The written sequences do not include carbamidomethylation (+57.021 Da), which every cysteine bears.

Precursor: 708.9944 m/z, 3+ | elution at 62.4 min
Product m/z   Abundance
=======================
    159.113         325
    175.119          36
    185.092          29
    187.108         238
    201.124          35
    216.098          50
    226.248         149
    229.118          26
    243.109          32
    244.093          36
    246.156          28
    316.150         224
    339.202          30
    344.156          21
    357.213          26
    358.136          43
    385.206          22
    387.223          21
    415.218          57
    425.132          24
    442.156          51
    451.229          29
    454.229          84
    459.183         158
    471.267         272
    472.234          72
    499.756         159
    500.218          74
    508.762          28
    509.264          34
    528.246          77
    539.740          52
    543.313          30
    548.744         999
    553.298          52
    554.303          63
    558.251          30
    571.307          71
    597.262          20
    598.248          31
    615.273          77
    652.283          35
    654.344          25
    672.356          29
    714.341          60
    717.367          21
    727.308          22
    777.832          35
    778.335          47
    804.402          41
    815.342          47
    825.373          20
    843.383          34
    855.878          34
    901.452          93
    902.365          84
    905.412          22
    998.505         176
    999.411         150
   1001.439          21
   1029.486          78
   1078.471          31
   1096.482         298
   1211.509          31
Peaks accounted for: y1+ +R = 175.119 | y2+ +A = 246.156 | y4+ +PQ = 471.267 | y5+ +T[Phospho] = 652.283 | y6+ +Y = 815.342 | y8++ +PS = 500.218 | y9+ +P = 1096.482 | y9++ = 548.744 | y10+ +D = 1211.509 | y12++ +NQ = 727.308 | y13++ +T = 777.832 | y15++ +GV = 855.878 | y16++ +V = 905.412 | b2+ +SV = 187.108 | b3+ +E = 316.150 | b4+ +V = 415.218 | b6+ +GV = 571.307 | b7+ +T = 672.356 | b10+ +NQD = 1029.486 | y5-H3PO4+ = 554.303 | y6-H3PO4+ = 717.367 | y7-H3PO4+ = 804.402 | y8-H3PO4+ = 901.452 | y8-H3PO4++ = 451.229 | y9-H3PO4+ = 998.505 | y9-H2O+ = 1078.471 | y9-H3PO4++ = 499.756 | y9-H2O++ = 539.740 | b5-H2O+ = 454.229 | b6-H2O+ = 553.298 | b7-H2O+ = 654.344 | a2+ = 159.113 | a4+ = 387.223 | a6+ = 543.313 | int. PS = 185.092 | int. VT = 201.124 | int. TN = 216.098 | int. VE = 229.118 | int. NQ = 243.109 | int. QD = 244.093 | int. TNQ = 344.156 | int. VGVT = 357.213 | int. NQD = 358.136 | int. VEVG = 385.206 | int. TNQD = 459.183 | y13++ M+1 = 778.335
First choice: SVEVGVTNQDPPSYT[Phospho]PQAR (0.99)
Mods: phosphorylation on T15 | Chemical formula: C87H138N25O35P | Monoisotopic mass: 2123.9525 Da | Explained intensity: 81% | Order not shown by the fragments: S1-V2, G5-V6, N8-Q9, P12-S13, P16-Q17

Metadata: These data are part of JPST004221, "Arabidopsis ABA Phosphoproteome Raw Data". Organism: Arabidopsis thaliana. Proteolysis: trypsin. Spectra were acquired by HCD fragmentation; the instrument was Q Exactive.